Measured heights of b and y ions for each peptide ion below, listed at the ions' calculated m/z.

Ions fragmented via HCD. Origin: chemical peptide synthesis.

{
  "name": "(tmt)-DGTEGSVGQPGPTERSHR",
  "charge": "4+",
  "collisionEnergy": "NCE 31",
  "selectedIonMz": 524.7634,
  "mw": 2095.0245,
  "ms2": [[175.119,9,"y1"],[345.197,2,"b1"],[346.181,9,"y9^3"],[402.219,2,"b2"],[441.731,1,"y7^2"],[470.241,5,"y8^2"],[503.266,9,"b3"],[518.768,100,"y9^2"],[555.311,1,"y4"],[582.797,9,"y10^2"],[611.308,83,"y11^2"],[632.309,10,"b4"],[660.842,11,"y12^2"],[689.330,13,"b5"],[704.358,6,"y13^2"],[732.869,7,"y14^2"],[776.362,27,"b6"],[875.431,5,"b7"],[876.425,2,"y17^2"],[932.452,4,"b8"],[1060.511,2,"b9"]]
}

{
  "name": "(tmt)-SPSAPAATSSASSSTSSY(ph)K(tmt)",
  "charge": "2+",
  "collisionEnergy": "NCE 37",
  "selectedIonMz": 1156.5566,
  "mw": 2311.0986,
  "ms2": [[317.202,92,"b1"],[376.276,34,"y1"],[501.287,48,"b3"],[572.324,100,"b4"],[619.305,16,"y2"],[669.377,4,"b5"],[706.337,21,"y3"],[740.414,26,"b6"],[793.369,29,"y4"],[811.451,22,"b7"],[870.898,8,"y15^2"],[894.417,17,"y5"],[912.499,12,"b8"],[981.449,20,"y6"],[998.459,8,"y18^2"],[999.531,10,"b9"],[1068.481,20,"y7"],[1086.563,7,"b10"],[1155.513,22,"y8"],[1157.600,9,"b11"],[1226.550,13,"y9"],[1244.632,7,"b12"],[1313.582,15,"y10"],[1331.664,4,"b13"],[1400.614,16,"y11"],[1572.699,8,"y13"],[1643.736,7,"y14"],[1740.789,18,"y15"],[1995.911,5,"y18"]]
}

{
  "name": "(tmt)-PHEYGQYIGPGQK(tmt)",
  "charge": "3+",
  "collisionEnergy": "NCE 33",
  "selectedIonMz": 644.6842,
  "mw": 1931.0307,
  "ms2": [[252.671,1,"y2^2"],[297.166,4,"b3^2"],[329.708,47,"y4^2"],[358.219,27,"y5^2"],[376.276,21,"y1"],[378.698,6,"b4^2"],[407.208,8,"b5^2"],[414.761,5,"y6^2"],[464.282,5,"b2"],[471.238,100,"b6^2"],[504.334,8,"y2"],[552.769,32,"b7^2"],[561.356,15,"y3"],[593.324,6,"b3"],[609.311,1,"b8^2"],[637.822,2,"b9^2"],[658.409,23,"y4"],[715.430,38,"y5"],[756.388,3,"b4"],[813.409,4,"b5"],[828.514,5,"y6"],[941.468,11,"b6"],[991.577,1,"y7"],[1104.531,8,"b7"],[1217.615,3,"b8"],[1274.637,3,"b9"]]
}

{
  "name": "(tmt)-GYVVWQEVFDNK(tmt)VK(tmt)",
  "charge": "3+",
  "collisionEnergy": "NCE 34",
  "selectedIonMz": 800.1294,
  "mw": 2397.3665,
  "ms2": [[376.276,25,"y1"],[450.255,12,"b2"],[473.826,100,"y4^2"],[475.344,12,"y2"],[549.323,25,"b3"],[648.392,38,"b4"],[654.408,12,"y7^2"],[875.998,12,"y10^2"],[962.530,12,"b6"]]
}

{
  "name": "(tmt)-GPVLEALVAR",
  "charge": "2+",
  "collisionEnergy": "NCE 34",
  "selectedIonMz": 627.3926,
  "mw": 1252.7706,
  "ms2": [[175.119,100,"y1"],[246.156,10,"y2"],[287.192,66,"b1"],[345.224,6,"y3"],[384.244,2,"b2"],[458.309,3,"y4"],[483.313,21,"b3"],[484.300,6,"y9^2"],[529.346,62,"y5"],[596.397,27,"b4"],[658.388,13,"y6"],[725.440,48,"b5"],[771.472,13,"y7"],[796.477,53,"b6"],[870.541,3,"y8"],[909.561,37,"b7"],[967.594,29,"y9"],[1008.629,18,"b8"],[1079.666,17,"b9"]]
}